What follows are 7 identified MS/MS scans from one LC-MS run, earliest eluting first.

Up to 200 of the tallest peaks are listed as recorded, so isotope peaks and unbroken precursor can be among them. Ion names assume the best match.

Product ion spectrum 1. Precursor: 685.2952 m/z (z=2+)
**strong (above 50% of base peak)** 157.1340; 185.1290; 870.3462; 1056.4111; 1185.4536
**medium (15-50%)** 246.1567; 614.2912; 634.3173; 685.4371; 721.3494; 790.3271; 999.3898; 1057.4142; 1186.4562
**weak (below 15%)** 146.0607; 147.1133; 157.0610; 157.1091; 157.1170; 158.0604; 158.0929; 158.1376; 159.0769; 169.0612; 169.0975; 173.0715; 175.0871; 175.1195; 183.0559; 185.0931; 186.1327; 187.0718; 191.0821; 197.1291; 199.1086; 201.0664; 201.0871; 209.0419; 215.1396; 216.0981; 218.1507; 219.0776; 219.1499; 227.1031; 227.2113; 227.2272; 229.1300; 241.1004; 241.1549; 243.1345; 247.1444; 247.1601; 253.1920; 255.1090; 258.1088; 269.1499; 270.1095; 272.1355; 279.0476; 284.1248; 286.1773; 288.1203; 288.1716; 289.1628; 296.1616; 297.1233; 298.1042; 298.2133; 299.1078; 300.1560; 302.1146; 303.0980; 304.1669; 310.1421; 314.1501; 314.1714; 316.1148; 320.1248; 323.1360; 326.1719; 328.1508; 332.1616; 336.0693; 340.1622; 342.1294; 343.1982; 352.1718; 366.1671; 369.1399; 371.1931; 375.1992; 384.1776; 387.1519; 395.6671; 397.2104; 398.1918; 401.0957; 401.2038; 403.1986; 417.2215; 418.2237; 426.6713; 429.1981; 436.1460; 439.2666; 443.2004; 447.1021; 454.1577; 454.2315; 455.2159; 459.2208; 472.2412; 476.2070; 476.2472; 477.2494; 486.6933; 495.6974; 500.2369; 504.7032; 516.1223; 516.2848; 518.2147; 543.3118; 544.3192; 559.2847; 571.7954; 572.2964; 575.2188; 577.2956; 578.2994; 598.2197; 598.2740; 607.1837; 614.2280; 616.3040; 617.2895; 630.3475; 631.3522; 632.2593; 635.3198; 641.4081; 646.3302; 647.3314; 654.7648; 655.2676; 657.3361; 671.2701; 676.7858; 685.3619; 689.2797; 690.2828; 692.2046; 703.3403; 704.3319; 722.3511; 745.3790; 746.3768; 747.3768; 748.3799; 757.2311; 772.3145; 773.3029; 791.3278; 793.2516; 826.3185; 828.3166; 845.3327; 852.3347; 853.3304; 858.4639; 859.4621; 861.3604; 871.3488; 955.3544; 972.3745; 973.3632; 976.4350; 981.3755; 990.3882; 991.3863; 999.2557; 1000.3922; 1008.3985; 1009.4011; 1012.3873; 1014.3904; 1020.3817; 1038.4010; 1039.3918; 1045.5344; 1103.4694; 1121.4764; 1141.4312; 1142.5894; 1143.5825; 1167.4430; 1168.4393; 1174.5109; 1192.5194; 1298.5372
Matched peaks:
157.11,y(1)-H2O
157.13,a(2)
158.09,y(1)-NH3
158.14,a(2) 13C
159.08,int. GT
169.06,int. EG-H2O
175.12,y(1)
185.13,b(2)
186.13,b(2) 13C
187.07,int. EG
201.09,int. EA
215.14,int. LE-CO
229.13,y(2)-NH3
243.13,int. LE
246.16,y(2)
247.16,y(2) 13C
279.05,int. EC[+45.9877]
286.18,a(3)
296.16,b(3)-H2O
298.10,int. EGE-H2O
299.11,int. EGE-H2O 13C
300.16,int. LEG
314.17,b(3)
316.11,int. EGE
336.07,int. GEC[+45.9877]
343.20,a(4)
352.17,y(7)-H2O++
371.19,b(4)
375.20,y(3)
426.67,y(8)-H2O++
429.20,int. LEGE
459.22,y(4)-NH3
472.24,a(5)
476.25,y(4)
477.25,y(4) 13C
500.24,b(5)
559.28,y(5)-H2O
577.30,y(5)
578.30,y(5) 13C
616.30,y(6)-H2O
617.29,y(6)-NH3
634.32,y(6)
635.32,y(6) 13C
703.34,y(7)-H2O
721.35,y(7)
722.35,y(7) 13C
852.33,y(8)-H2O
853.33,y(8)-H2O 13C
870.35,y(8)
871.35,y(8) 13C
981.38,y(9)-H2O
999.39,y(9)
1000.39,y(9) 13C
1038.40,y(10)-H2O
1039.39,y(10)-NH3
1056.41,y(10)
1057.41,y(10) 13C
1167.44,y(11)-H2O
1168.44,y(11)-H2O 13C
1185.45,y(11)
1186.46,y(11) 13C
1298.54,y(12)
Assignment: ALEGEC[+45.9877]SGTTEAR
Estimated confidence: very likely
Competing matches: none close

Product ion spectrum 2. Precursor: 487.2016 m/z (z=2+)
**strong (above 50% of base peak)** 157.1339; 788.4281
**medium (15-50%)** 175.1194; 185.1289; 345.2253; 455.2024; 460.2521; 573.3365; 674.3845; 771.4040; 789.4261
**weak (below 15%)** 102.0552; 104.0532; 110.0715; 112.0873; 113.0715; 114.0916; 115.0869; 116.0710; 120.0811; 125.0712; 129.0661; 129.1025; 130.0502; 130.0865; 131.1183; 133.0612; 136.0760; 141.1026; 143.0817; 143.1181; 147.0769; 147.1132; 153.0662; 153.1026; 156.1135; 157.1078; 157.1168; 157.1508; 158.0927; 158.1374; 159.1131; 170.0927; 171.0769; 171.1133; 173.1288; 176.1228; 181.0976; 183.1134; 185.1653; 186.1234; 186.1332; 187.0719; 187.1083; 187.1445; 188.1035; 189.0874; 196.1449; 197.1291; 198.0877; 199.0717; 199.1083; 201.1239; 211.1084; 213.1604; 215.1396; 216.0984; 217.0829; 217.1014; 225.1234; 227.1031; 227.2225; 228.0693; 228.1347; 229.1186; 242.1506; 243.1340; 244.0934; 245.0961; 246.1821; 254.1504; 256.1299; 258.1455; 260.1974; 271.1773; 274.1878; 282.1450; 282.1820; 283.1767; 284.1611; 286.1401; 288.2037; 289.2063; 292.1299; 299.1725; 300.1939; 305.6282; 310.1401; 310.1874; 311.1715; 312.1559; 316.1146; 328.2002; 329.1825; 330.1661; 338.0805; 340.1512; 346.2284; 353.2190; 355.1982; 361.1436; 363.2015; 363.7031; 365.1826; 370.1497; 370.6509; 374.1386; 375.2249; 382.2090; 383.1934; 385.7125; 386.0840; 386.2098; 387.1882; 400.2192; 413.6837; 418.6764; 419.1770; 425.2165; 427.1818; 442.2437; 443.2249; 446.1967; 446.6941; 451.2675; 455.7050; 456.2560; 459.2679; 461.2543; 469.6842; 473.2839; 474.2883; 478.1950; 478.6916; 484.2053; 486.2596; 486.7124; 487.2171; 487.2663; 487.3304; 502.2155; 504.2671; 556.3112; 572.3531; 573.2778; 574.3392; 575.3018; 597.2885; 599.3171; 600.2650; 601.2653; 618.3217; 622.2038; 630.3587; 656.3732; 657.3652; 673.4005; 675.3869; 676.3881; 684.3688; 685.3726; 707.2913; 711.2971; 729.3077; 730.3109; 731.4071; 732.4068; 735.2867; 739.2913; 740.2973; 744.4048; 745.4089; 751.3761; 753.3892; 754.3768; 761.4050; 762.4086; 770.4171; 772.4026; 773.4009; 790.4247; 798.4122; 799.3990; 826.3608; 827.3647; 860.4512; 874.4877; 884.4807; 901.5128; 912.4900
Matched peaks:
102.06,E immonium
104.05,M immonium
112.09,R-NH3 immonium
136.08,Y immonium
157.11,y(1)-H2O
158.09,y(1)-NH3
175.12,y(1)
176.12,y(1) 13C
181.10,b(2)-CH4SO
245.10,b(2)
271.18,y(2)-NH3
288.20,y(2)
289.21,y(2) 13C
310.14,b(3)-CH4SO
374.14,b(3)
413.68,y(6)++
451.27,y(3)
455.20,p-CH4SO++
455.71,p-CH4SO++ 13C
478.20,p-H2O++
600.27,y(4)
601.27,y(4) 13C
622.20,b(5)-CH4SO
711.30,y(5)-H2O
729.31,y(5)
730.31,y(5) 13C
735.29,b(6)-CH4SO
826.36,y(6)
827.36,y(6) 13C
Assignment: M[+15.9949]PEC[+45.9877]YIR
Estimated confidence: very likely
Competing matches: none close

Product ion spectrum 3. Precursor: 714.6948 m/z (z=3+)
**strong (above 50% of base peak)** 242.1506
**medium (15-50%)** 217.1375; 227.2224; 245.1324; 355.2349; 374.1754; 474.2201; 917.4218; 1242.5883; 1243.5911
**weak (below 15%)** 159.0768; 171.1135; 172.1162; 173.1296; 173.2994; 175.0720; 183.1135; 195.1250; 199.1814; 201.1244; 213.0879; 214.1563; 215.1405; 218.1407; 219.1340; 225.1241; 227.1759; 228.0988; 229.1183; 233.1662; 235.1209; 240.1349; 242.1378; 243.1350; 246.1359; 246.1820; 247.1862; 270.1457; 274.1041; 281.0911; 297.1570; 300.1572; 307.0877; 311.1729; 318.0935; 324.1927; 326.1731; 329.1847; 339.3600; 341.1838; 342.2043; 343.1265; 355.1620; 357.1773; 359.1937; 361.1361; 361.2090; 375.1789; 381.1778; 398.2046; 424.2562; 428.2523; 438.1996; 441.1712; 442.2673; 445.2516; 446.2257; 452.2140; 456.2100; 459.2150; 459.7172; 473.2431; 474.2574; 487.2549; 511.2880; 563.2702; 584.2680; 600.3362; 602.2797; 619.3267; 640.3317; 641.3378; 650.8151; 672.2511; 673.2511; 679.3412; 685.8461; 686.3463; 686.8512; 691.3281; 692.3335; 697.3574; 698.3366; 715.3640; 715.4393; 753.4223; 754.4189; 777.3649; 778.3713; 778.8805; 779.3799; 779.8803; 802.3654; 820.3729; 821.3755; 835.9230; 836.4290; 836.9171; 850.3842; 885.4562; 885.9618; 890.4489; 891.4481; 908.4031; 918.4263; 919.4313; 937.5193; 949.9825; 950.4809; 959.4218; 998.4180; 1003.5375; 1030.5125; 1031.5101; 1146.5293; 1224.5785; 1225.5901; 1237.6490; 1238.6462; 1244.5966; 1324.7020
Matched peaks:
217.14,a(2)
218.14,a(2) 13C
245.13,b(2)
246.14,b(2) 13C
246.18,y(2)
247.19,y(2) 13C
274.10,int. ASD
300.16,int. LGE
318.09,int. SDD
324.19,int. LEV-H2O
326.17,int. PDL
341.18,int. KPD
342.20,int. LEV
355.16,int. PEGA
361.21,y(3)
374.18,b(3)
375.18,b(3) 13C
428.25,int. LGEK
445.25,a(4)
459.22,y(9)++
459.72,y(9)++ 13C
473.24,b(4)
563.27,y(5)
685.85,y(13)++
686.35,y(13)++ 13C
686.85,y(13)++ 13C2
691.33,y(7)
692.33,y(7) 13C
778.88,y(15)++
779.38,y(15)++ 13C
779.88,y(15)++ 13C2
802.37,y(8)-H2O
820.37,y(8)
821.38,y(8) 13C
917.42,y(9)
918.43,y(9) 13C
919.43,y(9) 13C2
1030.51,y(10)
1224.58,y(12)-H2O
1225.59,y(12)-H2O 13C
1242.59,y(12)
1243.59,y(12) 13C
1244.60,y(12) 13C2
Assignment: MLEVLGEKPDLPEGASDDVK
Estimated confidence: near certain
Competing matches: none close

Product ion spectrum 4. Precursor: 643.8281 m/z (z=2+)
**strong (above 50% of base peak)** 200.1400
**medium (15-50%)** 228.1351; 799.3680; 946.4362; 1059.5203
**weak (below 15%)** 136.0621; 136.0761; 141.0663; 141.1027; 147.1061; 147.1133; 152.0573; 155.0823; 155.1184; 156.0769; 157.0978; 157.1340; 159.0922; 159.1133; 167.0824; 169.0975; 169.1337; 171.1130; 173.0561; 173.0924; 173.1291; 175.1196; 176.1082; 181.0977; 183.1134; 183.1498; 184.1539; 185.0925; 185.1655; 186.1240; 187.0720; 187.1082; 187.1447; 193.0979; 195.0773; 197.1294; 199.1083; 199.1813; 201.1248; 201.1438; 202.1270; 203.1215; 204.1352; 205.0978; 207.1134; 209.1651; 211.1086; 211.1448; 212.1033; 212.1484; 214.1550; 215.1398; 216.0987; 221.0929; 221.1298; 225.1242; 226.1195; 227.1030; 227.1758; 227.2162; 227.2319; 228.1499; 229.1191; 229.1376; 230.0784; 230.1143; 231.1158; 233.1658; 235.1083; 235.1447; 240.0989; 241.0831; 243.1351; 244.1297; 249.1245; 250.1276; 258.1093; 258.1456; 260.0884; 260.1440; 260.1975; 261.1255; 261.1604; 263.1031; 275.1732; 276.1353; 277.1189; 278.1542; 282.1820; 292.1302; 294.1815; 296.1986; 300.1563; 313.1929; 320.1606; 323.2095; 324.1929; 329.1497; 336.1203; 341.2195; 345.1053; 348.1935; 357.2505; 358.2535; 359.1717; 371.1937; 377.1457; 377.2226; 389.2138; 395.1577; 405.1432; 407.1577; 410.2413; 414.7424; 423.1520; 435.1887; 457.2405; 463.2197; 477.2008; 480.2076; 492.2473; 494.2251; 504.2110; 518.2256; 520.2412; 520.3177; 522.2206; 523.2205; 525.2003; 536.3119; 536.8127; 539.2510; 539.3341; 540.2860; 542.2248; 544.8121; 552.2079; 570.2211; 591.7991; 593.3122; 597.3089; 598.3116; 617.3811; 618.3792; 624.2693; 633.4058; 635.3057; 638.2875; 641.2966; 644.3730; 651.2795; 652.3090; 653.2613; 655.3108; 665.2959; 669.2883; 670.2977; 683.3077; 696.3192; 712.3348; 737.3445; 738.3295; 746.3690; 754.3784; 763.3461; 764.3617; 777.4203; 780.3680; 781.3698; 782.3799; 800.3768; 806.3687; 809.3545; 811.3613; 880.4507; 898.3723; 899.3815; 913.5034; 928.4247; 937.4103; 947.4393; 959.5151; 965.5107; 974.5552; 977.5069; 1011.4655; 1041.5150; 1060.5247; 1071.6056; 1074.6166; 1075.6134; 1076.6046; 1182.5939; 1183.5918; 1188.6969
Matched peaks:
136.08,Y immonium
147.11,y(1)
173.06,int. DG
193.10,int. GY-CO
199.18,int. IL-CO
200.14,a(2)
201.14,a(2) 13C
203.12,int. VM-CO
207.11,int. FS-CO
211.11,b(2)-NH3
221.09,int. GY
227.18,int. IL
228.14,b(2)
229.14,b(2) 13C
231.12,int. VM
233.17,int. LF-CO
235.11,int. FS
260.09,int. SDG
260.14,y(2)-H2O
261.13,y(2)-NH3
261.16,int. LF
278.15,y(2)
320.16,int. GYV
323.21,b(3)-H2O
324.19,b(3)-NH3
336.12,int. DGY
341.22,b(3)
348.19,int. LFS
377.22,y(3)
407.16,int. FSDG
423.15,int. SDGY
435.19,int. DGYV
463.22,int. LFSD
540.29,y(4)
597.31,y(5)
598.31,y(5) 13C
712.33,y(6)
799.37,y(7)
800.38,y(7) 13C
928.42,y(8)-H2O
946.44,y(8)
947.44,y(8) 13C
1041.52,y(9)-H2O
1059.52,y(9)
1060.52,y(9) 13C
Assignment: NILFSDGYVMK
Estimated confidence: near certain
Competing matches: none close

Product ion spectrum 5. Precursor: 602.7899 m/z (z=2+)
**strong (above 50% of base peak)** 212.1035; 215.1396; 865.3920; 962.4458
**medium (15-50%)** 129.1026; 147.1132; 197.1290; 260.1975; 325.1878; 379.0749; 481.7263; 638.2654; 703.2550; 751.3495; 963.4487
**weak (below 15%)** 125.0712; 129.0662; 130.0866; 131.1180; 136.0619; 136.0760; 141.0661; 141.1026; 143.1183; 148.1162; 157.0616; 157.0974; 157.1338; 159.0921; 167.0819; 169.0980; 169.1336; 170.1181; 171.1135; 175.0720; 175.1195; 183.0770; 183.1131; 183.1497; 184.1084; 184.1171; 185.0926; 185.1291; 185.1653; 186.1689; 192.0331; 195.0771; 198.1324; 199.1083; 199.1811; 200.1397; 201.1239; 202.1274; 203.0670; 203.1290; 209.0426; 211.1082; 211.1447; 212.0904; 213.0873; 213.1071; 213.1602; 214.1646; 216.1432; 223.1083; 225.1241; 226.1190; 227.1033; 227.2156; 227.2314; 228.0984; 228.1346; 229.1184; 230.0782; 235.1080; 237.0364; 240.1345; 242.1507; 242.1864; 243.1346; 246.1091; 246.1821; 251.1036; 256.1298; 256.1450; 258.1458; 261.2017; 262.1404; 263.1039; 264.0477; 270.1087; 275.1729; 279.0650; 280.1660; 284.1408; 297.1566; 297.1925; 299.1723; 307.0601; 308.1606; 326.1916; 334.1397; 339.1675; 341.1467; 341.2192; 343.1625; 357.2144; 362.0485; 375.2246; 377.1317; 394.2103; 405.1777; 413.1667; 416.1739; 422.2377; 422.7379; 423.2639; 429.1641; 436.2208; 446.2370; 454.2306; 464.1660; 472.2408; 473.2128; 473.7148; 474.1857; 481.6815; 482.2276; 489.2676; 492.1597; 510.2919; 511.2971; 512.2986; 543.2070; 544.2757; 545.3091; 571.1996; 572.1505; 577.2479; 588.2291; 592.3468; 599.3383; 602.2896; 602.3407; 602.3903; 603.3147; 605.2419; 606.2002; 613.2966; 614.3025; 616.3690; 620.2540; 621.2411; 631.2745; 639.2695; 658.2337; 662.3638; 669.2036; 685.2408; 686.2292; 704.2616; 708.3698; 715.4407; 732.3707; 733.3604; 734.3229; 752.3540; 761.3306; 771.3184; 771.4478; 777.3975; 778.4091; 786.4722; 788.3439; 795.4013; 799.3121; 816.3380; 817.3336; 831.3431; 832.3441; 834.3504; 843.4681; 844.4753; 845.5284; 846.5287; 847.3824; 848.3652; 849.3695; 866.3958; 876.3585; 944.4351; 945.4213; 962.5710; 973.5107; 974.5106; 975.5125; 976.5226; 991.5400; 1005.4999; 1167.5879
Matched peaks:
129.10,y(1)-H2O
130.09,y(1)-NH3
147.11,y(1)
148.12,y(1) 13C
183.15,int. LP-CO
184.11,int. PN-CO
200.14,int. NI-CO
201.12,int. DL-CO
202.13,int. DL-CO 13C
211.14,int. LP
212.10,int. PN
213.11,int. PN 13C
215.14,a(2)
216.14,a(2) 13C
225.12,b(2)-H2O
228.13,int. NI
229.12,int. DL
230.08,int. ND
242.19,y(2)-H2O
243.13,b(2)
260.20,y(2)
261.20,y(2) 13C
264.05,int. C[+45.9877]N
325.19,int. LPN
326.19,int. LPN 13C
343.16,int. NDL
357.21,y(3)-H2O
375.22,y(3)
377.13,int. NIC[+45.9877]
379.07,int. C[+45.9877]ND
436.22,b(4)-H2O
454.23,b(4)
472.24,y(4)-NH3
473.21,y(8)-NH3++
473.71,y(8)-NH3++ 13C
474.19,int. PNIC[+45.9877]
481.73,y(8)++
482.23,y(8)++ 13C
489.27,y(4)
492.16,int. IC[+45.9877]ND
588.23,int. PNIC[+45.9877]N
620.25,y(5)-H2O
621.24,y(5)-NH3
638.27,y(5)
639.27,y(5) 13C
703.26,int. PNIC[+45.9877]ND
704.26,int. PNIC[+45.9877]ND 13C
734.32,y(6)-NH3
751.35,y(6)
752.35,y(6) 13C
847.38,y(7)-H2O
848.37,y(7)-NH3
849.37,y(7)-NH3 13C
865.39,y(7)
866.40,y(7) 13C
944.44,y(8)-H2O
945.42,y(8)-NH3
962.45,y(8)
963.45,y(8) 13C
Assignment: ELPNIC[+45.9877]NDLK
Estimated confidence: very likely
Competing matches: none close

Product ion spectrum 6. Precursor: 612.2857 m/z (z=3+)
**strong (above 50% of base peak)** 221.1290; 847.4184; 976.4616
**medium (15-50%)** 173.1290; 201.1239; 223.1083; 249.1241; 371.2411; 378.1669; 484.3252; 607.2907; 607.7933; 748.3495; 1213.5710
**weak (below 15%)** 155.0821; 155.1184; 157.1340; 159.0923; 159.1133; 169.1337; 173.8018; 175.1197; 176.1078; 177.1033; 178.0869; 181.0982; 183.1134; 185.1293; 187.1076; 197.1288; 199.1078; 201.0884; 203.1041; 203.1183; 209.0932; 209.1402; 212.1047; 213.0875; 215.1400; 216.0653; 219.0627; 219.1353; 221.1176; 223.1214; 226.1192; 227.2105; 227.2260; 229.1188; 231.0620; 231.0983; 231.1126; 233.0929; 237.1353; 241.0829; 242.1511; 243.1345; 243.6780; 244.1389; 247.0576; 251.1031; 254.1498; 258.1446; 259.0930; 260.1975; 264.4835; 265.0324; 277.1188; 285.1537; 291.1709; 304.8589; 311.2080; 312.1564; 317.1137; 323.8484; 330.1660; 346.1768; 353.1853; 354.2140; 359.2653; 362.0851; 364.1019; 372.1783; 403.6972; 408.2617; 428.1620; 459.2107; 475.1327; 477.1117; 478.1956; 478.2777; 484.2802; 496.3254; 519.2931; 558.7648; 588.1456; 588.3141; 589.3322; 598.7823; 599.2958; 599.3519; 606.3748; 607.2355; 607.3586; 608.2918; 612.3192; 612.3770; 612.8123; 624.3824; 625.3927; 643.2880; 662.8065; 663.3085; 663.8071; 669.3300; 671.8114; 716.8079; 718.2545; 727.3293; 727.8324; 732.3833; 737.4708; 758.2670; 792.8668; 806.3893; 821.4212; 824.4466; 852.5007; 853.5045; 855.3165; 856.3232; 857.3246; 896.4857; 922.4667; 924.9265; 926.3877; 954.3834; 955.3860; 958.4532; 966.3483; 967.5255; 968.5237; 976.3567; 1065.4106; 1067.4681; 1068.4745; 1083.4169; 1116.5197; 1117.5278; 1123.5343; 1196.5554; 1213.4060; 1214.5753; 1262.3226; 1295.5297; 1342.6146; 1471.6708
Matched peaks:
223.11,a(2)
233.09,b(2)-H2O
251.10,b(2)
260.20,y(2)
312.16,int. SLE-H2O
330.17,int. SLE
346.18,b(3)-H2O
359.27,y(3)
362.09,int. PC[+45.9877]D
372.18,int. LEE
459.21,int. SLEE
477.11,int. PC[+45.9877]DD
478.28,int. IQHV
496.33,y(4)
558.76,y(9)++
598.78,y(10)-NH3++
607.29,y(10)++
607.36,y(5)-NH3
607.79,y(10)++ 13C
608.29,y(10)++ 13C2
624.38,y(5)
662.81,y(11)-H2O++
663.31,y(11)-H2O++ 13C
663.81,y(11)-H2O++ 13C2
671.81,y(11)++
718.25,int. PC[+45.9877]DDIQ
727.33,y(12)-H2O++
727.83,y(12)-H2O++ 13C
737.47,y(6)
792.87,y(13)++
852.50,y(7)
853.50,y(7) 13C
967.53,y(8)
968.52,y(8) 13C
1116.52,y(9)
1117.53,y(9) 13C
1196.56,y(10)-NH3
1213.57,y(10)
1214.58,y(10) 13C
1342.61,y(11)
1471.67,y(12)
Assignment: YSLEEPC[+45.9877]DDIQHVLK
Estimated confidence: very likely
Competing matches: none close

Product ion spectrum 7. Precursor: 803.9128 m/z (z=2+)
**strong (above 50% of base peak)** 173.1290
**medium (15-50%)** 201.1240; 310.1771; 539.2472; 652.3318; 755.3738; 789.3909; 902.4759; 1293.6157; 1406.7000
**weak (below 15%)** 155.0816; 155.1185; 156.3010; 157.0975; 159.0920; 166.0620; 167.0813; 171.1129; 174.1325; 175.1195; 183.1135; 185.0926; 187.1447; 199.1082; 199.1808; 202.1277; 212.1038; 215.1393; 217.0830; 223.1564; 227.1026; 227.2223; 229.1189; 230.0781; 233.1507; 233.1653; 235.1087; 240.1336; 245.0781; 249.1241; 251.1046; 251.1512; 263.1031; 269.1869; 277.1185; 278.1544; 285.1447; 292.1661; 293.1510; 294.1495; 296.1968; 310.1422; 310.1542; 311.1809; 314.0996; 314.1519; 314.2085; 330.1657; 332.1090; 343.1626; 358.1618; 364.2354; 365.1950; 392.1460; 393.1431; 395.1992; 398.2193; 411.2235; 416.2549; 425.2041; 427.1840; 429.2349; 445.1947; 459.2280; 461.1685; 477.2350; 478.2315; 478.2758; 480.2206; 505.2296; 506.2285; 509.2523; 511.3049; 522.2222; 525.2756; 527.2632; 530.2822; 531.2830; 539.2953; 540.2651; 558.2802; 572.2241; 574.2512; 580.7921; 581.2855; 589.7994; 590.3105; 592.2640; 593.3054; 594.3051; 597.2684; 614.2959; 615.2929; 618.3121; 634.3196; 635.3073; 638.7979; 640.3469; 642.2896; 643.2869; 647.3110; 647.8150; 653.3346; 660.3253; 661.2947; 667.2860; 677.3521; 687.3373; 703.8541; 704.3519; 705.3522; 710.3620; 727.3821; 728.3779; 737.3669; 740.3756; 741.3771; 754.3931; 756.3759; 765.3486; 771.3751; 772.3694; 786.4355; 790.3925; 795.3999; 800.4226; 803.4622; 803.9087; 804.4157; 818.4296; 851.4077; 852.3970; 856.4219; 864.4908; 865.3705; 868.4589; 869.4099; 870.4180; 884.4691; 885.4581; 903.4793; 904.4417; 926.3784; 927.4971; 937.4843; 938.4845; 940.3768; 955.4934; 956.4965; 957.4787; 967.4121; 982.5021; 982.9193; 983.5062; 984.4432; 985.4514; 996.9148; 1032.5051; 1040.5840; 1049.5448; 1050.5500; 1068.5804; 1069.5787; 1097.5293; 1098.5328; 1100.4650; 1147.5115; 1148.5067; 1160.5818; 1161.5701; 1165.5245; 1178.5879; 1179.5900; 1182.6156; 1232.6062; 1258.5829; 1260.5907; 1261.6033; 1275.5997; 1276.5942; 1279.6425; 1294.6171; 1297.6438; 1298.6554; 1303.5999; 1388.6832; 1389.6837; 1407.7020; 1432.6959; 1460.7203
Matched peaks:
173.13,a(2)
174.13,a(2) 13C
183.11,b(2)-H2O
201.12,b(2)
202.13,b(2) 13C
217.08,int. DE-CO
223.16,int. LH-CO
229.12,int. ID
230.08,int. ND
245.08,int. DE
249.12,int. EF-CO
251.15,int. LH
277.12,int. EF
292.17,y(2)-H2O
293.15,y(2)-NH3
296.20,b(3)-H2O
310.18,y(2)
311.18,y(2) 13C
314.21,b(3)
343.16,int. IND
358.16,int. IDE
364.24,int. LHI
365.20,int. HIN
392.15,int. DEF
393.14,int. NDY
395.20,y(6)++
398.22,int. FLH
411.22,b(4)-H2O
425.20,y(3)
429.23,b(4)
478.28,int. LHIN
480.22,int. HIND
505.23,int. IDEF
506.23,int. INDY
511.30,int. FLHI
522.22,y(4)-NH3
525.28,y(8)++
527.26,int. EFLH
530.28,a(5)
531.28,a(5) 13C
539.25,y(4)
540.27,b(5)-H2O
558.28,b(5)
580.79,y(9)-H2O++
581.29,y(9)-NH3++
589.80,y(9)++
634.32,y(5)-H2O
635.31,y(5)-NH3
638.80,y(10)-NH3++
647.31,y(10)++
647.82,y(10)++ 13C
652.33,y(5)
653.33,y(5) 13C
687.34,b(6)-H2O
703.85,y(11)++
704.35,y(11)++ 13C
771.38,y(6)-H2O
789.39,y(6)
790.39,y(6) 13C
795.40,p-NH3++
800.42,b(7)-H2O
803.91,p++
804.42,p++ 13C
818.43,b(7)
884.47,y(7)-H2O
902.48,y(7)
903.48,y(7) 13C
927.50,a(8)
937.48,b(8)-H2O
938.48,b(8)-H2O 13C
955.49,b(8)
956.50,b(8) 13C
1040.58,a(9)
1049.54,y(8)
1050.55,y(8) 13C
1068.58,b(9)
1069.58,b(9) 13C
1160.58,y(9)-H2O
1161.57,y(9)-NH3
1178.59,y(9)
1179.59,y(9) 13C
1182.62,b(10)
1275.60,y(10)-H2O
1276.59,y(10)-NH3
1279.64,b(11)-H2O
1293.62,y(10)
1294.62,y(10) 13C
1297.64,b(11)
1298.66,b(11) 13C
1388.68,y(11)-H2O
1389.68,y(11)-NH3
1406.70,y(11)
1407.70,y(11) 13C
1460.72,b(12)
Assignment: SIIDEFLHINDYK
Estimated confidence: near certain
Competing matches: none close

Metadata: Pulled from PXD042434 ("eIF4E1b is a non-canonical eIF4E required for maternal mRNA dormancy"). This one is from Danio rerio. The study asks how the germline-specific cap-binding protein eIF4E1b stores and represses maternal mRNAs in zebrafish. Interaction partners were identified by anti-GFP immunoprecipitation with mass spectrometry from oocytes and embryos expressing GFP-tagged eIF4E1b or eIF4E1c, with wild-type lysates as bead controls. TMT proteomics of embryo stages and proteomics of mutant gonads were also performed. The enzyme used for digestion was trypsin. Note that fragmentation was by HCD.